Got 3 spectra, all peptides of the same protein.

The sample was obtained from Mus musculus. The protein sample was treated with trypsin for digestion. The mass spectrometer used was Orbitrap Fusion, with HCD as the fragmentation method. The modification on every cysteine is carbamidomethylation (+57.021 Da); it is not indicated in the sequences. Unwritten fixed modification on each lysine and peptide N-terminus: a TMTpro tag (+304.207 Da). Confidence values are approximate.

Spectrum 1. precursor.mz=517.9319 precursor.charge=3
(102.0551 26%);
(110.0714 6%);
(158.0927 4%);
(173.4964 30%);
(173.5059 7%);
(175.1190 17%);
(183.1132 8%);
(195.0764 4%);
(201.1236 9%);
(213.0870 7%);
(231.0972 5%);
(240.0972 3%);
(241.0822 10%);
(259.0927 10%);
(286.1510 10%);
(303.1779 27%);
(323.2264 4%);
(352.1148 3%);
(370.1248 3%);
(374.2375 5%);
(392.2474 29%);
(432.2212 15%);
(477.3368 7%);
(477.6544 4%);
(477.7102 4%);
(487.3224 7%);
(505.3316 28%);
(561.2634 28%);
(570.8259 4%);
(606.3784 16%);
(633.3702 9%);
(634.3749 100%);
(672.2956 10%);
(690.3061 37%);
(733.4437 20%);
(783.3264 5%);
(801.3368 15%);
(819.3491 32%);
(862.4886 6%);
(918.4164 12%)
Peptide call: SLEVEEEEQR [99%]
Labelled peaks: y_1 (175.1190) | y_2 (303.1779) | y_3 (432.2212) | y_4 (561.2634) | y_5 (690.3061) | y_6 (819.3491) | y_7 (918.4164) | b_1 (392.2474) | b_2 (505.3316) | b_3 (634.3749) | b_4 (733.4437) | b_5 (862.4886) | y_1-NH3 (158.0927) | y_2-NH3 (286.1510) | y_5-H2O (672.2956) | y_6-H2O (801.3368) | b_2-H2O (487.3224) | a_2 (477.3368) | a_3 (606.3784) | int(EE-CO) (231.0972) | int(EE-H2O) (241.0822) | int(EE) (259.0927) | imm E (102.0551)

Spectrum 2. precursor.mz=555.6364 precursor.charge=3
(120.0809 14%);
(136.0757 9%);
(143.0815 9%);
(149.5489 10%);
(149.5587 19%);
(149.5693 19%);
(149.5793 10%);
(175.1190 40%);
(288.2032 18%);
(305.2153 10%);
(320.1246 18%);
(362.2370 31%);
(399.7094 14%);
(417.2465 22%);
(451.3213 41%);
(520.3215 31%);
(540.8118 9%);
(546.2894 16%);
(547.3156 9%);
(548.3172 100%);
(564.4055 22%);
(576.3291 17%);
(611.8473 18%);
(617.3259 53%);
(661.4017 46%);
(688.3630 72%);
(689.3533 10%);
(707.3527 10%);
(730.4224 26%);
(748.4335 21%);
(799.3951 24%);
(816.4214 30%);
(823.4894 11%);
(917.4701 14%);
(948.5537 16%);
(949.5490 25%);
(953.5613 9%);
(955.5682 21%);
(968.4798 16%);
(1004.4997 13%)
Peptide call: GWLSTQAAELER [98%]
Labelled peaks: y_1 (175.1190) | y_3 (417.2465) | y_4 (546.2894) | y_5 (617.3259) | y_6 (688.3630) | y_7 (816.4214) | y_8 (917.4701) | y_9 (1004.4997) | b_1 (362.2370) | b_2 (548.3172) | b_3 (661.4017) | b_4 (748.4335) | y_7-NH3 (799.3951) | y_7-H2O++ (399.7094) | b_4-H2O (730.4224) | a_2 (520.3215) | int(AA) (143.0815) | intact tag (305.2153)

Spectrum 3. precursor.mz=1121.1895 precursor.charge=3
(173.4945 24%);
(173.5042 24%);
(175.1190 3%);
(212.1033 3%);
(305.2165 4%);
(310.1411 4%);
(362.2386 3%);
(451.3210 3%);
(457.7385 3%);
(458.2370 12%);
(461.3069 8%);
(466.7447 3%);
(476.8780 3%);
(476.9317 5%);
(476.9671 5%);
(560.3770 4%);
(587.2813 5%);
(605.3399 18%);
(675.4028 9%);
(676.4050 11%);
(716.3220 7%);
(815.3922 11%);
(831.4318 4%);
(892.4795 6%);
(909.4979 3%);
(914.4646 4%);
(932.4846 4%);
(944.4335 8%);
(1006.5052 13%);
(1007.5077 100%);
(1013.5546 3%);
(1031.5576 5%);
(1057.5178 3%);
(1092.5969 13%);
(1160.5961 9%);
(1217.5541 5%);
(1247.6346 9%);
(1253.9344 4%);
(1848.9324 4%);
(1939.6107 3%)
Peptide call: WNPETVESPGGVEDSQQCLEVEEGPER [99%]
Labelled peaks: y_1 (175.1190) | y_4 (458.2370) | y_5 (587.2813) | y_6 (716.3220) | y_7 (815.3922) | y_8 (944.4335) | y_9 (1057.5178) | y_10 (1217.5541) | b_2 (605.3399) | b_4 (831.4318) | b_5 (932.4846) | b_6 (1031.5576) | b_7 (1160.5961) | b_8 (1247.6346) | b_5-H2O (914.4646) | b_6-H2O (1013.5546) | int(PGG) (212.1033) | intact tag (305.2165)

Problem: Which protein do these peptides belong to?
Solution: Nestin (Nes, Q6P5H2).